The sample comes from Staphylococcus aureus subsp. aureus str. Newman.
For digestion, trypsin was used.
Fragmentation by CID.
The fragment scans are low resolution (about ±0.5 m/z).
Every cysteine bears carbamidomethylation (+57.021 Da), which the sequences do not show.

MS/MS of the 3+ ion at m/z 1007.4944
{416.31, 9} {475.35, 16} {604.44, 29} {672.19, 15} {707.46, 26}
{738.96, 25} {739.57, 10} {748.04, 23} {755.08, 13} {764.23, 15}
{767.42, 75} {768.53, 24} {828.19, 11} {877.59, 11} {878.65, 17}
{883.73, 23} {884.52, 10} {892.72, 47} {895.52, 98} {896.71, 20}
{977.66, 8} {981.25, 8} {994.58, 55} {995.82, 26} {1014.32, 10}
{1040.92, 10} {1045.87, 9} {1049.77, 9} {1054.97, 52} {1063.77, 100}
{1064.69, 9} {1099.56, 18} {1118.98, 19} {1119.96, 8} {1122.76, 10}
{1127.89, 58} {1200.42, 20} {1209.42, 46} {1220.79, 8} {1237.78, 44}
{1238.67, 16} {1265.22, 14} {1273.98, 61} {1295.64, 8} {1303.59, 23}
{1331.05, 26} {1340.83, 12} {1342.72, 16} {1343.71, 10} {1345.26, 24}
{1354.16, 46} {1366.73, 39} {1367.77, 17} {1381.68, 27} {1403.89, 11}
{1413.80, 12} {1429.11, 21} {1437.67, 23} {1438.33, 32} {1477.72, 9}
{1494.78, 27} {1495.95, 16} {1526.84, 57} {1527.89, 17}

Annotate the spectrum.
475.35: y4
604.44: y5
767.42: y6
895.52: y7
994.58: y8
1122.76: y9
1237.78: y10
1366.73: y11
1494.78: y12
748.04: y12 2+
416.31: b4
1099.56: b10
1342.72: b12
672.19: b12 2+
1413.80: b13
707.46: b13 2+
1526.84: b14
764.23: b14 2+
828.19: b15 2+
892.72: b16 2+
1014.32: b18 2+
1063.77: b19 2+
1127.89: b20 2+
1209.42: b21 2+
1273.98: b22 2+
1437.67: b25 2+
1477.72: y12-NH3
755.08: b14-H2O 2+
883.73: b16-H2O 2+
768.53: y6 isotope
896.71: y7 isotope
1238.67: y10 isotope
1343.71: b12 isotope
1367.77: y11 isotope
1495.95: y12 isotope
1527.89: b14 isotope

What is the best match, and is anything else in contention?
NTVTPTKVEENEAIQEDQVQYENTLK [99%]

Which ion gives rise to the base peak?
Peak m/z 1063.77 -> b19 2+: the first 19 residues (NTVTPTKVEENEAIQEDQV), charge 2+.